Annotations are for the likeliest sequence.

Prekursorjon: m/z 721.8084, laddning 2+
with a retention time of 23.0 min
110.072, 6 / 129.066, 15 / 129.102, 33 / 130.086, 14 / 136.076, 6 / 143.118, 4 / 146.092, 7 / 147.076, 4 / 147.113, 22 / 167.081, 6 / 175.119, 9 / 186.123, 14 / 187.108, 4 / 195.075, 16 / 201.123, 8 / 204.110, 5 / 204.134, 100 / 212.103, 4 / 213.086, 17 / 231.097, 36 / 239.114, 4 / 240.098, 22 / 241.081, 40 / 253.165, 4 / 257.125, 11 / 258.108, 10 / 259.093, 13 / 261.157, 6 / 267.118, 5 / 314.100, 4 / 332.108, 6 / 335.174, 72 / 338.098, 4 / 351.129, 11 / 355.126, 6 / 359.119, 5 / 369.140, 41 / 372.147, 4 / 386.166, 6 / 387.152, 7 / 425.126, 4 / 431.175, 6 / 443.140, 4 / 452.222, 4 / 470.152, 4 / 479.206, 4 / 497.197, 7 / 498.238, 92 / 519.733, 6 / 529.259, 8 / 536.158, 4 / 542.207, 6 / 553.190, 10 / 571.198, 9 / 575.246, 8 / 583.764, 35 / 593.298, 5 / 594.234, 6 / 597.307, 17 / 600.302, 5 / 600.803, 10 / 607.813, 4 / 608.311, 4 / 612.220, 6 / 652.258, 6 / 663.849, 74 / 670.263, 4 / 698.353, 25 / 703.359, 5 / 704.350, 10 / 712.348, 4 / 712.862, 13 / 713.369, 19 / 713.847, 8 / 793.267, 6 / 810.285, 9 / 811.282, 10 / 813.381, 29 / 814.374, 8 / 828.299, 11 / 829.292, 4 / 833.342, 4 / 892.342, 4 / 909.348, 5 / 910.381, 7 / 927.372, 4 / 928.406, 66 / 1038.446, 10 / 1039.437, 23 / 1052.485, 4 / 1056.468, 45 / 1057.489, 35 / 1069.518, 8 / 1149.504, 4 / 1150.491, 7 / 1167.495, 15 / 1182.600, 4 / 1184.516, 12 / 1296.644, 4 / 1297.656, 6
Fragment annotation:
| m/z | ion |
|---|---|
| 147.113 | y1+ |
| 204.134 | y2+ |
| 335.174 | y3+ |
| 498.238 | y4+ |
| 597.307 | y5+ |
| 698.353 | y6+ |
| 813.381 | y7+ |
| 928.406 | y8+ |
| 1056.468 | y9+ |
| 1184.516 | y10+ |
| 259.093 | b2+ |
| 387.152 | b3+ |
| 129.102 | y1-H2O+ |
| 130.086 | y1-NH3+ |
| 186.123 | y2-H2O+ |
| 187.108 | y2-NH3+ |
| 1038.446 | y9-H2O+ |
| 1039.437 | y9-NH3+ |
| 519.733 | y9-H2O++ |
| 1167.495 | y10-NH3+ |
| 583.764 | y10-H2O++ |
| 241.081 | b2-H2O+ |
| 369.140 | b3-H2O+ |
| 497.197 | b4-H2O+ |
| 612.220 | b5-H2O+ |
| 828.299 | b7-H2O+ |
| 829.292 | b7-NH3+ |
| 927.372 | b8-H2O+ |
| 231.097 | a2+ |
| 201.123 | int. TV |
| 240.098 | int. EQ-H2O |
| 257.125 | int. QQ |
| 258.108 | int. EQ |
| 314.100 | int. DDT-H2O |
| 332.108 | int. DDT |
| 359.119 | int. QDD |
| 386.166 | int. EQQ |
| 431.175 | int. DDTV |
| 136.076 | Y immonium |
Peptide matches:
- EEQQDDTVYMGK, 99%
PTMs: none
Molecular formula: C59H91N15O25S
Calculated monoisotopic mass: 1441.6031 Da
Mass error: -0.6 ppm
Intensity explained: 64%
Backbone bonds with an ion: 10 of 11
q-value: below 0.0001
Measured neutral mass: 1441.602 Da
Order taken from the database: none

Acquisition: The study's record names Homo sapiens and Mus musculus. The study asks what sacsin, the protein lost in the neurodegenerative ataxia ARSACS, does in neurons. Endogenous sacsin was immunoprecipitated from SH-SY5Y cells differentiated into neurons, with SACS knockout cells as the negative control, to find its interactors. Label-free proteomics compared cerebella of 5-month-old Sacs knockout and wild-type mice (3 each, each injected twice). Sample details: strain: C57BL/6; material: cerebellum; genotype: Sacs knockout; extract: whole tissue lysate (8 M urea); method: Orbitrap Exploris 480. The digest was prepared with trypsin. Fragmented by HCD.